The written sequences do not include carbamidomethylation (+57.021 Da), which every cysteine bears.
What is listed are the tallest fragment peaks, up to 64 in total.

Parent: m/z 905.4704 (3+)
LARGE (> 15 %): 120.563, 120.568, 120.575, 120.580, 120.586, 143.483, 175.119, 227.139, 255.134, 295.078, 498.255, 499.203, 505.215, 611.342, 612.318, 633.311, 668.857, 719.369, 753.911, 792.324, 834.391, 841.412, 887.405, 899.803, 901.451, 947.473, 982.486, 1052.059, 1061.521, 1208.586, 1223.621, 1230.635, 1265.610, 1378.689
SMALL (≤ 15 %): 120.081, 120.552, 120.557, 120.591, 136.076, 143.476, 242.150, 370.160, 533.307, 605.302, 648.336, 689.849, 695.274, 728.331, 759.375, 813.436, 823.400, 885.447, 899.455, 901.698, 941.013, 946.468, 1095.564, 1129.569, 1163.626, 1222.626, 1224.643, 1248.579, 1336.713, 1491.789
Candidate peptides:
* (+26)-EVDEINKQLQLLGFNIDADTEKR (0.85)
PTMs: an acetaldehyde adduct on the N-terminus
Monoisotopic mass: 2713.3923 Da
Precursor error: -1.1 ppm
Intensity explained: 57%
Bond coverage: 17 of 22
Protein match: Mitotic chromosome and X-chromosome-associated protein mix-1 (mix-1, Q09591)
Protein positions: 456-478
Organism: Caenorhabditis elegans
Observed mass: 2713.389 Da
Explained peaks: 120.081 (immonium F); 175.119 (y1); 227.139 (a2); 242.150 (int(QL)); 255.134 (b2); 370.160 (b3); 499.203 (b4); 533.307 (y4); 612.318 (b10²⁺); 633.311 (y11²⁺); 648.336 (y5); 668.857 (b11²⁺); 689.849 (y12²⁺); 719.369 (y6); 753.911 (b13²⁺); 834.391 (y7); 899.455 (parent-H2O³⁺); 899.803 (parent-NH3³⁺); 941.013 (b16²⁺); 947.473 (y8); 982.486 (b8); 1052.059 (y18²⁺); 1061.521 (y9); 1095.564 (b9); 1208.586 (y10); 1223.621 (b10); 1230.635 (y21²⁺); 1248.579 (y11-NH3); 1265.610 (y11); 1336.713 (b11); 1378.689 (y12); 1491.789 (y13)

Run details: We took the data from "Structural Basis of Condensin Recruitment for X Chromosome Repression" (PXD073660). Sample origin: Caenorhabditis elegans. Recorded for this sample: treatment: BS3 cross-linking; dose: 0.5 mM BS3; extract: in-gel trypsin digest of cross-linked bands. Proteolysis was carried out with trypsin. Acquisition instrument: Orbitrap Ascend.